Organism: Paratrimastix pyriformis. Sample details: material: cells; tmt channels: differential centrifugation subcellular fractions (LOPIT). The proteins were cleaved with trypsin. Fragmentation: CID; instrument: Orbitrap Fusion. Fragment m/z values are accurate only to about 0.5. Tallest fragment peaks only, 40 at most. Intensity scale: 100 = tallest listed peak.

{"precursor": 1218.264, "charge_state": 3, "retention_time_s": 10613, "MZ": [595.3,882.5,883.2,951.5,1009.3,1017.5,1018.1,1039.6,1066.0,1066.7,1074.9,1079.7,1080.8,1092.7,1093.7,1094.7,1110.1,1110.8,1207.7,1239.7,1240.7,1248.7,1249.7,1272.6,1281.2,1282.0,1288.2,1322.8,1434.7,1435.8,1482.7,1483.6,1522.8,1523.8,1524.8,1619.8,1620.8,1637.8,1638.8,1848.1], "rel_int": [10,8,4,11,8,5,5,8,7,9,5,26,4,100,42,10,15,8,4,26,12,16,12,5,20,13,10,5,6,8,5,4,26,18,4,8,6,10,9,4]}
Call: (+229.16)-YTTPC(+57.02)VQC(+57.02)PSVDPLWNAGEGVPIDAFLFGGR
Confidence: fairly confident, 90%
Chemical formula: C162[13C]4H247N40[15N]O48S2
Monoisotopic mass: 3651.7693 Da
Share of listed intensity explained: 76%
Backbone bonds with an ion: 12 of 30
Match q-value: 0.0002
Protein match: phosphoenolpyruvate carboxykinase (GTP) (PAPYR_1883, A0ABQ8UUK3)
Organism: Paratrimastix pyriformis
Fragment annotation: 595.3 is b(3), 882.5 is y(8), 951.5 is b(6), 1017.5 is b(15)++, 1079.7 is b(7), 1080.8 is b(7) iso1, 1092.7 is y(10), 1093.7 is y(10) iso1, 1110.1 is b(17)++, 1207.7 is y(23)++, 1239.7 is b(8), 1240.7 is b(8) iso1, 1248.7 is y(12), 1249.7 is y(12) iso1, 1281.2 is b(21)++, 1434.7 is y(14), 1522.8 is b(11), 1523.8 is b(11) iso1, 1619.8 is y(16) or b(12)-H2O, 1637.8 is b(12), 1638.8 is b(12) iso1, 1848.1 is b(14)